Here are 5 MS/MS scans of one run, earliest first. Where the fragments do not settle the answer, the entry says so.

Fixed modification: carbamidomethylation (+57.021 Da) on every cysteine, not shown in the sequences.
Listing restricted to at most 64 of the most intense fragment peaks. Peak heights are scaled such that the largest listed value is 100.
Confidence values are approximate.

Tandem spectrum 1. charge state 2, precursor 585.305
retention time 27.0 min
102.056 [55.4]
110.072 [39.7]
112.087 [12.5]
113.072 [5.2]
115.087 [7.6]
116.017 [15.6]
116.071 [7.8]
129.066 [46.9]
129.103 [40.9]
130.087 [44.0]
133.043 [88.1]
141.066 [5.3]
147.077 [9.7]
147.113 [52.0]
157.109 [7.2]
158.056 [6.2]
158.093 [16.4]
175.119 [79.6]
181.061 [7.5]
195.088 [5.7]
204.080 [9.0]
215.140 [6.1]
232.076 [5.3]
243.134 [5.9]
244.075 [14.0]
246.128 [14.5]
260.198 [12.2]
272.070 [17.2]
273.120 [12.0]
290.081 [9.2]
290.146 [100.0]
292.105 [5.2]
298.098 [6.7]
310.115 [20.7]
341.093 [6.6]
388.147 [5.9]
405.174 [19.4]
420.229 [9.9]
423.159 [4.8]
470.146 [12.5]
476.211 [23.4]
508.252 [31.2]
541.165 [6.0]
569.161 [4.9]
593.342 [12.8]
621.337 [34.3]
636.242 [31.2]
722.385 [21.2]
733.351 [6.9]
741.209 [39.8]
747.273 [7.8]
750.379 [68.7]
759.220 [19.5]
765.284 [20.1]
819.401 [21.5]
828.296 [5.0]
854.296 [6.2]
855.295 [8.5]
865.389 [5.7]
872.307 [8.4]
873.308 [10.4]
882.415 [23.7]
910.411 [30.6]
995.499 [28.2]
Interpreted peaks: E immonium = 102.056 | R-NH3 immonium = 112.087 | y1-H2O+ = 129.103 | y1-NH3+ = 130.087 | C(cam) immonium = 133.043 | y1+ = 147.113 | y2+ = 260.198 | y3+ = 420.229 | b4+ = 508.252 | a5+ = 593.342 | b5+ = 621.337 | a6+ = 722.385 | b6-NH3+ = 733.351 | b6+ = 750.379 | a7+ = 882.415 | b7+ = 910.411
Ranked matches:
1. RTSYLECIK, 0.99
Precursor neutral mass: 1168.595 Da
Further peaks fit a co-eluting peptide: ECCHGDLLECADDR (3+), giving y1+ = 175.119 | b2+ = 290.081 | y2+ = 290.146 | y3+ = 405.174 | y4+ = 476.211 | y5+ = 636.242 | b6+ = 759.220 | y6+ = 765.284 | b7+ = 872.307

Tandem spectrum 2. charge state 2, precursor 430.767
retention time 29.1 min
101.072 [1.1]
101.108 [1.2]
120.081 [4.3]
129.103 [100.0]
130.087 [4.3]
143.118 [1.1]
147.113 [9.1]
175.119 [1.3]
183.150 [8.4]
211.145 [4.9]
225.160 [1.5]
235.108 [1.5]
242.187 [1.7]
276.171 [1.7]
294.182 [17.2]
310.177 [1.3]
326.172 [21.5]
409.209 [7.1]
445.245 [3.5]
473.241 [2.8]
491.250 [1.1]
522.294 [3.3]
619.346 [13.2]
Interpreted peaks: K immonium = 101.108 | F immonium = 120.081 | y1-H2O+ = 129.103 | y1-NH3+ = 130.087 | y1+ = 147.113 | b2-NH3+ = 225.160 | b2+ = 242.187 | y2-H2O+ = 276.171 | y2+ = 294.182 | y5++ = 310.177 | int. PLD = 326.172 | y3+ = 409.209 | int. PLDF = 473.241 | y4+ = 522.294 | y5+ = 619.346
Ranked matches:
1. LKPLDFK, 0.90
Precursor neutral mass: 859.519 Da

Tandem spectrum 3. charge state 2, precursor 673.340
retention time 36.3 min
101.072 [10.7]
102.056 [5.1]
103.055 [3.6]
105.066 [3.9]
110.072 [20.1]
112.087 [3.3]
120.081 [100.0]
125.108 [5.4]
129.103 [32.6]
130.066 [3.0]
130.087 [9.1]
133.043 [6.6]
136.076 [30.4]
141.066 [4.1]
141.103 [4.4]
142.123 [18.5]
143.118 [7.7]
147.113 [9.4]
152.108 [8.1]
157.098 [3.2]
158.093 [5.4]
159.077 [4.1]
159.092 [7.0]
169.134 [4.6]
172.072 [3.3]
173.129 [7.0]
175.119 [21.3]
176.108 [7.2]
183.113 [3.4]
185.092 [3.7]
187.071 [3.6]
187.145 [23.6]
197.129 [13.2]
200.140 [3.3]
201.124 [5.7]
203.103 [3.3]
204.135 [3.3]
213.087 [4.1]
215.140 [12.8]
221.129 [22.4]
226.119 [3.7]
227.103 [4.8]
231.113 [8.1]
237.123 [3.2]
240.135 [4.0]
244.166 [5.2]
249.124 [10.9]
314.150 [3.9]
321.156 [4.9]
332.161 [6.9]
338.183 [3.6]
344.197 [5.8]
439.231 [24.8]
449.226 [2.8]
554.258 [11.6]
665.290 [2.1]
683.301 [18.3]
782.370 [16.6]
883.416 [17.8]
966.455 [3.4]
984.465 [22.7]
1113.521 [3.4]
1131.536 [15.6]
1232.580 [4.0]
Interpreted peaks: E immonium = 102.056 | R-NH3 immonium = 112.087 | F immonium = 120.081 | Y immonium = 136.076 | y1-NH3+ = 158.093 | int. TV-CO = 173.129 | y1+ = 175.119 | int. TV-H2O = 183.113 | int. TT-H2O = 185.092 | a2+ = 187.145 | b2-H2O+ = 197.129 | int. TV = 201.124 | int. TT = 203.103 | b2+ = 215.140 | int. TF-CO = 221.129 | int. TF-H2O = 231.113 | int. TF = 249.124 | y2-NH3+ = 321.156 | y2+ = 338.183 | b3-H2O+ = 344.197 | y3+ = 439.231 | y4+ = 554.258 | y5-H2O+ = 665.290 | y5+ = 683.301 | y6+ = 782.370 | y7+ = 883.416 | y8-H2O+ = 966.455 | y8+ = 984.465 | y9-H2O+ = 1113.521 | y9+ = 1131.536 | y10+ = 1232.580
Ranked matches:
1. LTFTTVEDTYR, 0.99
Precursor neutral mass: 1344.665 Da

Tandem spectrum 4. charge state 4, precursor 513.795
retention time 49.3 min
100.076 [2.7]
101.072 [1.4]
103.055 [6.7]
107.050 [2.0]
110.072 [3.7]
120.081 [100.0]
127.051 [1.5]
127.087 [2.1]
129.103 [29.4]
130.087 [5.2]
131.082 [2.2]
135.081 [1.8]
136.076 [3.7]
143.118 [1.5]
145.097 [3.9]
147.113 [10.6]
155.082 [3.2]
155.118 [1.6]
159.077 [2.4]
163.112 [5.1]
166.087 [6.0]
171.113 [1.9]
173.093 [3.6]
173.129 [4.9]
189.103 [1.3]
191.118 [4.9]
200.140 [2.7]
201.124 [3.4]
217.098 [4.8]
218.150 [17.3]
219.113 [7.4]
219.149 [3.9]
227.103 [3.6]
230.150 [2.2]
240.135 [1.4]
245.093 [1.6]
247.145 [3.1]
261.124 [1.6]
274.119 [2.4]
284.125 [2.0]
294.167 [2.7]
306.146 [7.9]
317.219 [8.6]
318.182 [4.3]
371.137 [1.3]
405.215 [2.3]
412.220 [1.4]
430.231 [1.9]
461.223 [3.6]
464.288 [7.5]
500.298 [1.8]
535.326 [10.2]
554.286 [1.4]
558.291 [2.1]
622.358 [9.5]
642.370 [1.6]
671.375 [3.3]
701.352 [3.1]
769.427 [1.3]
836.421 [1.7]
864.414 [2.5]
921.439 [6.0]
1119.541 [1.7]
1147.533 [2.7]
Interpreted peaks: Q immonium = 101.072 | F immonium = 120.081 | y1-H2O+ = 129.103 | y1-NH3+ = 130.087 | int. SA-CO = 131.082 | int. LG-CO = 143.118 | a2+ = 145.097 | y1+ = 147.113 | b2-H2O+ = 155.082 | int. SA = 159.077 | int. LG = 171.113 | b2+ = 173.093 | int. AF-CO = 191.118 | y2-H2O+ = 200.140 | y2-NH3+ = 201.124 | y2+ = 218.150 | int. AF = 219.113 | int. FV-CO = 219.149 | int. TK = 230.150 | int. FV = 247.145 | int. FSA = 306.146 | y3+ = 317.219 | int. AFV = 318.182 | int. SAFV = 405.215 | b4-H2O+ = 412.220 | b4+ = 430.231 | y4+ = 464.288 | b9++ = 500.298 | y5+ = 535.326 | b5+ = 558.291 | y6+ = 622.358 | b12++ = 642.370 | b6+ = 671.375 | y7+ = 769.427
Ranked matches:
1. ATKEQLKTVLGNFSAFVAK, 0.99
Precursor neutral mass: 2051.151 Da

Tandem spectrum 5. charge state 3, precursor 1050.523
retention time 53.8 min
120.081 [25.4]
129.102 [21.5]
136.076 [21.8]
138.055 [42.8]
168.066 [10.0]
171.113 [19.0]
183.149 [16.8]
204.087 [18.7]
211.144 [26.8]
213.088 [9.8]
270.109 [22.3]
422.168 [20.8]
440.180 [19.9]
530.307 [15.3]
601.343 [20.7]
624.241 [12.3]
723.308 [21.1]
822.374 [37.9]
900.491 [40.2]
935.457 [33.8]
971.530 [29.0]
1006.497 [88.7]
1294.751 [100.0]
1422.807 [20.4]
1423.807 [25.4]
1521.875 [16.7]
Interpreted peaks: -
Ranked matches: no reliable match
Precursor neutral mass: 3148.547 Da

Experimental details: The sample material stems from Equus caballus. Experimental condition: material: synovial fluid; extract: native (no depletion). Peptides were generated by digestion with trypsin. Which instrument? Q Exactive.